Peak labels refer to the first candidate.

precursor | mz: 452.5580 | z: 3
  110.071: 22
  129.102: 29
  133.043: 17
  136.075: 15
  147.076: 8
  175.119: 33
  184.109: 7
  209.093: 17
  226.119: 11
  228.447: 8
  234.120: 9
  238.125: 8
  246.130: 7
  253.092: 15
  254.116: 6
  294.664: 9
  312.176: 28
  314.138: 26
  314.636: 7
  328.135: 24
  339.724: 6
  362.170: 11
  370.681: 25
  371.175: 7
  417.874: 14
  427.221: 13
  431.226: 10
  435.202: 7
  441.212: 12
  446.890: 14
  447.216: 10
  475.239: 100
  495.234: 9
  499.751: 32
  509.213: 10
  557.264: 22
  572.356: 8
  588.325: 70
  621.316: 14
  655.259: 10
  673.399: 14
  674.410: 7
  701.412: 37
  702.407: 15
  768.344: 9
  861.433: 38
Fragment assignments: [(175.119, "y(1)+"), (312.176, "y(2)+"), (475.239, "y(3)+"), (238.125, "y(3)++"), (588.325, "y(4)+"), (294.664, "y(4)++"), (701.412, "y(5)+"), (861.433, "y(6)+"), (431.226, "y(6)++"), (499.751, "y(7)++"), (557.264, "y(8)++"), (621.316, "y(9)++"), (495.234, "b(4)+"), (655.259, "b(5)+"), (328.135, "b(5)++"), (768.344, "b(6)+"), (441.212, "b(7)++"), (226.119, "b(2)-NH3+"), (446.890, "prec-NH3+++"), (253.092, "int DH"), (110.071, "H immonium"), (133.043, "C(cam) immonium"), (136.075, "Y immonium")]
Candidate: NKDHC(cam)LLYHR
ID confidence: 99%
Modified residues: carbamidomethylation on C5 | Molecular formula: C58H90N20O16S | Calculated mass: 1354.6564 Da | Mass error: -3.1 ppm | From protein: Ectonucleotide pyrophosphatase/phosphodiesterase family member 3 (Enpp3, P97675) | Neutral mass: 1354.652 Da | Order not fixed by the main ion series: none

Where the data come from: Material from Rattus norvegicus was analysed. Proteolysis was carried out with trypsin. Spectra were acquired by HCD fragmentation; the instrument was Orbitrap Fusion.